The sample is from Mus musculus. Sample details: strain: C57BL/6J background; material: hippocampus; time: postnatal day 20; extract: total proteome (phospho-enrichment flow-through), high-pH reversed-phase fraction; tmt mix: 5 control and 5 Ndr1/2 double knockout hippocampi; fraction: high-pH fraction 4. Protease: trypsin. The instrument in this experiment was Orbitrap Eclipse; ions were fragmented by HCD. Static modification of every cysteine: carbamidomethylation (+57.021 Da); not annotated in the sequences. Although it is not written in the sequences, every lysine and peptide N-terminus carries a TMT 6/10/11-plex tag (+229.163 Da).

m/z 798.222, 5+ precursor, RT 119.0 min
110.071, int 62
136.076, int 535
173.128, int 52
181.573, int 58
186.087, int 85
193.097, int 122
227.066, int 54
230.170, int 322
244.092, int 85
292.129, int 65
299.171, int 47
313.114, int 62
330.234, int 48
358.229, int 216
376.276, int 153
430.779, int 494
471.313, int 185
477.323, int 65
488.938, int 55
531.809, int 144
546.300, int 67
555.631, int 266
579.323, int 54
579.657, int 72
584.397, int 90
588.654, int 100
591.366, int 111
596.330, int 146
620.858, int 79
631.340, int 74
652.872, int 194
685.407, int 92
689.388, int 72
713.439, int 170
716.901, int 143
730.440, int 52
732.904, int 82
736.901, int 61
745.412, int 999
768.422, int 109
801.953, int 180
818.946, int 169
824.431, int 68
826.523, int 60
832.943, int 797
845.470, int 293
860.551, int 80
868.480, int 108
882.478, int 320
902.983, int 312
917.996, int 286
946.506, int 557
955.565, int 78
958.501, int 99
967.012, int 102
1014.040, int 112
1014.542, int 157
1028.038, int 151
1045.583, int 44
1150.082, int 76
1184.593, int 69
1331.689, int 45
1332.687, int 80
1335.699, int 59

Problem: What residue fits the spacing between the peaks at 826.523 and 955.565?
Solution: Difference 129.042, in line with glutamate (E) (residue mass 129.043).

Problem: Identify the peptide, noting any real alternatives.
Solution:
1. QILELEERHSAEVAGYQDSIGQLESDLRNTK, probability 99%

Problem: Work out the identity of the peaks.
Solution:
- imm(H), 110.07
- imm(Y), 136.08
- int(GQ), 186.09
- tag ion, 230.17
- int(QD), 244.09
- int(YQ), 292.13
- int(IGQ), 299.17
- a1, 330.23
- b1, 358.23
- y1, 376.28
- y5++, 430.78
- b2, 471.31
- y2, 477.32
- b10+++, 488.94
- y7++, 531.81
- b12+++, 555.63
- b3, 584.40
- b13+++, 588.65
- y3, 591.37
- y8++, 596.33
- b8++, 620.86
- b15+++, 631.34
- y9++, 652.87
- b9++, 689.39
- b4, 713.44
- y10++, 716.90
- y4-NH3, 730.44
- b10++, 732.90
- y11-NH3++, 736.90
- y11++, 745.41
- b11++, 768.42
- y12++, 801.95
- b12-NH3++, 824.43
- b5, 826.52
- b12++, 832.94
- y13++, 845.47
- y5, 860.55
- b13++, 882.48
- y14++, 902.98
- b14++, 918.00
- b15++, 946.51
- b6, 955.57
- y15-NH3++, 958.50
- y15++, 967.01
- b16++, 1028.04
- y7-NH3, 1045.58
- b19-NH3++, 1184.59

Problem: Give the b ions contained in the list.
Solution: b1, b2, b3, b4, b5, b6, b8, b9, b10, b11, b12, b13, b14, b15 and b16.

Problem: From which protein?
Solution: Alpha-internexin (Ina, P46660), residues 339 to 369.

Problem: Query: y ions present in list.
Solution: y1, y2, y3, y5, y7, y8, y9, y10, y11, y12, y13, y14 and y15.

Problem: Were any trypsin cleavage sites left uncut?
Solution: 2, on the C-terminal side of R8 and R28.